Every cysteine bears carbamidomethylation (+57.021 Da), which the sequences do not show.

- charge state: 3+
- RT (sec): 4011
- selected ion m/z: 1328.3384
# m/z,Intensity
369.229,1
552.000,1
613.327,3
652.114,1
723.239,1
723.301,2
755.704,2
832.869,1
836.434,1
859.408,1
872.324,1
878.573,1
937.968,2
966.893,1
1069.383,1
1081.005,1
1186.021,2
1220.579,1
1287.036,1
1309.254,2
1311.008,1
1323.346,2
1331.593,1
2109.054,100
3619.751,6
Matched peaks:
937.968  b16^2
2109.054  b18
Top candidate: KSVNPQWNHTFMFSGIHPQDIKNVCLELTIWDK 0.45; or NLTEGRVVFEDVAIYFSQEEWGHLDEAQRLLYR 0.20
The fragments do not clearly separate these candidates.
Precursor neutral mass: 3981.993 Da

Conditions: Proteins were proteolysed with trypsin. Note that the instrument was Q Exactive.